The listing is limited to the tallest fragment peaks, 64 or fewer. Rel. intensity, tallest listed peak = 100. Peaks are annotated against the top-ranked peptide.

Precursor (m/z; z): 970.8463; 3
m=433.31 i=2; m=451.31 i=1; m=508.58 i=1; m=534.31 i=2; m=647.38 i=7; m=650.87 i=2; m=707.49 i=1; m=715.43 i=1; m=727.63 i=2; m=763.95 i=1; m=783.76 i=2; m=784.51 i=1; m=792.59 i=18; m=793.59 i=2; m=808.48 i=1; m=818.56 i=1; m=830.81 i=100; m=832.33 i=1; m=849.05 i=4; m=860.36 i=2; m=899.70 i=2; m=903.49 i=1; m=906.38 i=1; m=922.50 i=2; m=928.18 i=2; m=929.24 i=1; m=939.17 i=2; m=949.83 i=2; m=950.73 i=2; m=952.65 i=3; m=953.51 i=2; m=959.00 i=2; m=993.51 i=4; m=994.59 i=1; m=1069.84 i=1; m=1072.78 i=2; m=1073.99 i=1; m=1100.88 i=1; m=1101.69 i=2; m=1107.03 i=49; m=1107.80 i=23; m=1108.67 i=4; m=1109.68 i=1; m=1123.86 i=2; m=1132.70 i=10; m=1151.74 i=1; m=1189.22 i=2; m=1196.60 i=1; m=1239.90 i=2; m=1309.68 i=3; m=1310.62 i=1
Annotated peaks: 922.50: y5, 993.51: y6, 792.59: y12 2+, 849.05: y13 2+, 1132.70: y19 2+, 647.38: b3, 1309.68: b10-H2O, 994.59: y6 M+1, 1310.62: b10-H2O M+1
Sequence: [TMTpro]-QTIGNSC[Trioxidation]GTIGLIHAVANNQDK[TMTpro]
Confidence in the match: 75%
Neutral mass: 2909.517 Da

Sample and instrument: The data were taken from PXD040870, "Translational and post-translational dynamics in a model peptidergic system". Sample: Rattus norvegicus. Cleaved with trypsin. Run on Orbitrap Fusion Lumos, fragmented with CID. The fragment scans are low resolution (about ±0.5 m/z).